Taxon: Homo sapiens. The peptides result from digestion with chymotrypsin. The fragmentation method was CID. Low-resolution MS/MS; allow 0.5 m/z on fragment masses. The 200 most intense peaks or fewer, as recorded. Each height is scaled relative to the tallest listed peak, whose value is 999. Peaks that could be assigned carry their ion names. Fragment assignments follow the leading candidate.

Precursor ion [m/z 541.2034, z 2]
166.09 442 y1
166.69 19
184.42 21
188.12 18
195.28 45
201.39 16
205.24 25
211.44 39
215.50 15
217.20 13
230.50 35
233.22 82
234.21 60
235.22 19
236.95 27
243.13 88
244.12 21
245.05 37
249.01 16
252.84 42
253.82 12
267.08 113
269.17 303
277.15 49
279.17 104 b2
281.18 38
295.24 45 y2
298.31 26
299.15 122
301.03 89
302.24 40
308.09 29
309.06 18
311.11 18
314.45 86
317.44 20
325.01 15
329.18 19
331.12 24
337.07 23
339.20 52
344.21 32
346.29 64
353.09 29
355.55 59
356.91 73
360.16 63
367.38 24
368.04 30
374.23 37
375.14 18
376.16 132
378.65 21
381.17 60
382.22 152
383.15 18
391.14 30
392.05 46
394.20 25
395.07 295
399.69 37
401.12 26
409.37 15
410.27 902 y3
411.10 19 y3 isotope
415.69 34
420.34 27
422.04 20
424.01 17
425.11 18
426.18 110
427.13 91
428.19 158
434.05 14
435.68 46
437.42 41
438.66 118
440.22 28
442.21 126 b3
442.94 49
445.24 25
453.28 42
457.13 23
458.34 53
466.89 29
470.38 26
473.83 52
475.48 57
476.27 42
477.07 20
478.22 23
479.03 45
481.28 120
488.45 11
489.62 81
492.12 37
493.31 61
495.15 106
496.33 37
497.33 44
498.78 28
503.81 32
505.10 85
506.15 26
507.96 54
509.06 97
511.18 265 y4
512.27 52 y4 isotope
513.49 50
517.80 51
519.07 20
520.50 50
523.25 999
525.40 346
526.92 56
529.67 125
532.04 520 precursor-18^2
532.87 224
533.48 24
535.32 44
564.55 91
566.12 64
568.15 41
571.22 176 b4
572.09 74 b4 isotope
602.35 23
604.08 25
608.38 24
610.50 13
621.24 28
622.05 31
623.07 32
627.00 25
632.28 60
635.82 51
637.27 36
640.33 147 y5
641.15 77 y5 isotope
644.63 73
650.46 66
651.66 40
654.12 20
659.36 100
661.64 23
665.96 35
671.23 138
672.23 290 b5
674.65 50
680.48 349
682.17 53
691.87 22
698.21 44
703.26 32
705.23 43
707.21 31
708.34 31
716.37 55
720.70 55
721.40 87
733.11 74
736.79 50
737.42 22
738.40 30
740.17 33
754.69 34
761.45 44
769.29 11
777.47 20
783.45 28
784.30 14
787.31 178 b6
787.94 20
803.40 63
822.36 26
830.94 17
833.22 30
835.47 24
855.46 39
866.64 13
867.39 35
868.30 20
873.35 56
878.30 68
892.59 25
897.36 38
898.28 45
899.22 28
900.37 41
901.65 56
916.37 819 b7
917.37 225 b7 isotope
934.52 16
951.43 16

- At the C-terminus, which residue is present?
  Phenylalanine (F).

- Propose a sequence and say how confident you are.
  DYYETDEF 0.99

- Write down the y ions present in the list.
  y1, y2, y3, y4 and y5.

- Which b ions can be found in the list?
  b2, b3, b4, b5, b6 and b7.

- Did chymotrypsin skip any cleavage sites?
  Cleavage did not occur after Y2 and Y3; the total is 2.

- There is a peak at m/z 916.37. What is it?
  The ion b7 accounts for m/z 916.37: the first 7 residues (DYYETDE), charge 1+.